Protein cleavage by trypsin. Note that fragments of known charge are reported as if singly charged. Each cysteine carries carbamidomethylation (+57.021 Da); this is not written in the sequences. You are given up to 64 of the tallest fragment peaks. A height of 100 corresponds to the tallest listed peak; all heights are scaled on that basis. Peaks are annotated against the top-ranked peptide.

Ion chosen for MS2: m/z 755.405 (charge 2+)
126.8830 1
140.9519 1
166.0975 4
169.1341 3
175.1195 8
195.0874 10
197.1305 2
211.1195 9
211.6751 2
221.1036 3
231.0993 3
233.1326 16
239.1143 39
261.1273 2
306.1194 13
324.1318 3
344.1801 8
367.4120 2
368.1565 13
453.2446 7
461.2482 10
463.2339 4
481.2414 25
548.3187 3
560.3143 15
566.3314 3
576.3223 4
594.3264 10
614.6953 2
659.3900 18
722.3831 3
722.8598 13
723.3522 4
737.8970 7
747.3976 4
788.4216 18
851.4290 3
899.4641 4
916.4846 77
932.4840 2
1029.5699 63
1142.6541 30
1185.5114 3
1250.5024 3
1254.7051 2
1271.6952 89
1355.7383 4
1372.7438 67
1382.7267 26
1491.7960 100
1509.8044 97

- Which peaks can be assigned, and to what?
  y1	175.12
a2	211.12
b2-18	221.10
int. TE	231.10
b2	239.11
int. TEL	344.18
b3	368.16
a4	453.24
y4	461.25
b4-18	463.23
b4	481.24
y5	560.31
a5	566.33
b5	594.33
y6	659.39
b6	722.38
y7	788.42
b7	851.43
y8-17	899.46
y8	916.48
b8-18	932.48
y9	1029.57
y10	1142.65
y11	1271.70
y12	1372.74
parent	1509.80

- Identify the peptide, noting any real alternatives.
  - HTELIQEVVSQAR - very high

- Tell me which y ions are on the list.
  y1, y4, y5, y6, y7, y8, y9, y10, y11 and y12.

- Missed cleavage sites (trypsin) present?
  The peptide contains none.